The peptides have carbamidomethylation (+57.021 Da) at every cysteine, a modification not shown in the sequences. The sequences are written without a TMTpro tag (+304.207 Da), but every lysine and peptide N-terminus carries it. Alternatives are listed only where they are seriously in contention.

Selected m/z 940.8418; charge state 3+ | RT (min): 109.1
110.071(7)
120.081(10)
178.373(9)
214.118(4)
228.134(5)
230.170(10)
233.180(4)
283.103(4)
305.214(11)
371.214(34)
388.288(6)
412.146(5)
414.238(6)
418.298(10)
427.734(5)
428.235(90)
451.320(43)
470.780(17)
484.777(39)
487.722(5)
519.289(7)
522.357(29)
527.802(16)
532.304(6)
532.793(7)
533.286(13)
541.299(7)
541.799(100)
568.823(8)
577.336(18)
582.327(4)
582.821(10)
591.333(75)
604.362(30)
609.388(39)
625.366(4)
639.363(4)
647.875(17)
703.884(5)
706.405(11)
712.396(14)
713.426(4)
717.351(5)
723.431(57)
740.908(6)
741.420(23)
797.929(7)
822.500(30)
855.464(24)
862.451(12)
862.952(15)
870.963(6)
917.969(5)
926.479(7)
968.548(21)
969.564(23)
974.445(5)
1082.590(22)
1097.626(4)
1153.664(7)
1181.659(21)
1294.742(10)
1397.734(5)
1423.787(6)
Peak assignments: y1 = 451.320, y2 = 522.357, y3 = 609.388, y4 = 723.431, y5 = 822.500, y6 = 969.564, y7 = 1097.626, y10 = 1397.734, b1 = 418.298, b3 = 604.362, b4 = 741.420, b4 2+ = 371.214, b5 = 855.464, b5 2+ = 428.235, b6 = 968.548, b6 2+ = 484.777, b7 = 1082.590, b7 2+ = 541.799, b8 = 1181.659, b8 2+ = 591.333, b9 = 1294.742, b9 2+ = 647.875, b10 = 1423.787, b10 2+ = 712.396, b11 2+ = 740.908, b12 2+ = 797.929, b13 2+ = 862.451, b14 2+ = 926.479, y4-NH3 = 706.405, b7-H2O 2+ = 532.793, b7-NH3 2+ = 533.286, b8-H2O 2+ = 582.327, b8-NH3 2+ = 582.821, b9-NH3 2+ = 639.363, b10-NH3 2+ = 703.884, b14-NH3 2+ = 917.969, a4 = 713.426, a8 = 1153.664, internal-NV = 214.118, internal-NI = 228.134, imm. H = 110.071, imm. F = 120.081, intact tag = 305.214, b13 2+ isotope = 862.952
Possible sequences: {"LGEHNINVLEGNEQFVNSAK": "99%"}
Mods: only the fixed ones
Formula: C111[13C]14H200N30[15N]4O39
Calculated mass: 2819.5063 Da
Precursor error: -1.0 ppm
Share of listed intensity explained: 86%
Observed mass: 2819.504 Da

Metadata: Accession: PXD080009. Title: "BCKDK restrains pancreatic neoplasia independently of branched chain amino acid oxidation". The biological material was derived from Mus musculus. Sample details: material: pancreas tissue; extract: phosphopeptide enrichment (Fe-NTA). Peptides were generated by digestion with trypsin. The instrument was Orbitrap Fusion Lumos, and the fragmentation method was HCD.